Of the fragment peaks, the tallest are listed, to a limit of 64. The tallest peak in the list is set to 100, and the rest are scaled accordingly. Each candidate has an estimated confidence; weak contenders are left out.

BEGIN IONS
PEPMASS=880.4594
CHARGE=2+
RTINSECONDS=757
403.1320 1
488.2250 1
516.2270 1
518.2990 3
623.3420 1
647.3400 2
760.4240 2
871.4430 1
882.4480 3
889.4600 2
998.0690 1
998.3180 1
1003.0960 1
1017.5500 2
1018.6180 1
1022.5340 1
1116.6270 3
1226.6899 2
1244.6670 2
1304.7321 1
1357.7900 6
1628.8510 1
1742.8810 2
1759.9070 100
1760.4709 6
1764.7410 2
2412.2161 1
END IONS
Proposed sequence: (+42.01)-ASSDIQVKELEKRASG (very strong, 99%)
Formula: C73H126N22O28
Calculated monoisotopic mass: 1758.9112 Da
Bonds covered: 7 of 15
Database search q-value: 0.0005
Organism: Mus musculus
Precursor neutral mass: 1758.904 Da
Interpreted peaks:
| m/z | ion |
|---|---|
| 516.2270 | b5 |
| 518.2990 | y5 |
| 647.3400 | y6 |
| 760.4240 | y7 |
| 871.4430 | b8 |
| 889.4600 | y8 |
| 1017.5500 | y9 |
| 1116.6270 | y10 |
| 1628.8510 | y15-H2O |
| 1759.9070 | precursor |

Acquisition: Sample organism: Mus musculus. Neuropeptides in the extracellular space of mouse primary somatosensory cortex were sampled in vivo with a membrane-free silicon nanodialysis probe and analysed by LC-MS (DDA-PASEF discovery, PRM-PASEF targeted). Somatosensory cortex tissue extracts were analysed by DDA to build a spectral library and to compare peptides with local mRNA expression. The peptides under study were measured in the absence of a protease digestion step. The peptides were measured on timsTOF Pro.